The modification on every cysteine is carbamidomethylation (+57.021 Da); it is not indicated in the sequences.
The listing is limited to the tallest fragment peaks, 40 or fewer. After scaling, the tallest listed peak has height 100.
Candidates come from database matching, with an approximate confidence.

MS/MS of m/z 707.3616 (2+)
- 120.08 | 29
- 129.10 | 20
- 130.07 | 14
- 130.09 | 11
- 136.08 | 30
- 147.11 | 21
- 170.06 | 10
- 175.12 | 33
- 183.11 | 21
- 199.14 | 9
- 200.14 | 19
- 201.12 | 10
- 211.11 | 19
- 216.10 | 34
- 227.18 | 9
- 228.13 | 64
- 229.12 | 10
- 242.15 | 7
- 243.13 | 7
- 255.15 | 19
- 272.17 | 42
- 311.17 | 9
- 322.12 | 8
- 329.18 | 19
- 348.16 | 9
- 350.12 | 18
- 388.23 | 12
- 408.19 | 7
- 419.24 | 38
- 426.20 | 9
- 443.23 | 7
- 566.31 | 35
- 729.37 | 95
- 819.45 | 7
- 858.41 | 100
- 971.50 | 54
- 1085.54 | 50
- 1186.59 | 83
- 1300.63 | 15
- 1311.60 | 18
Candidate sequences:
1. INTNLEYFFPR: 0.99
Modifications: none
Elemental formula: C67H96N16O18
Theoretical neutral mass: 1412.7089 Da
Precursor error: -0.1 ppm
Intensity explained: 79%
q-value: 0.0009
Stretches of unproven order: none
Peak annotations:
120.08,immonium F
136.08,immonium Y
175.12,y1
200.14,a2
211.11,b2-NH3
216.10,internal-NT
228.13,b2
243.13,internal-LE
255.15,y2-NH3
272.17,y2
311.17,b3-H2O
329.18,b3
419.24,y3
426.20,b4-NH3
443.23,b4
566.31,y4
729.37,y5
858.41,y6
971.50,y7
1085.54,y8
1186.59,y9
1300.63,y10

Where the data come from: organism=Nicotiana benthamiana. Conditions of this sample: material: leaf; extract: streptavidin-enriched biotinylated proteins; treatment: biotin labelling; method: Q Exactive HF, top7; pooled peak list. Digestion enzyme: trypsin. Processing: isotope clusters collapsed and converted to charge 1; other peaks left as measured.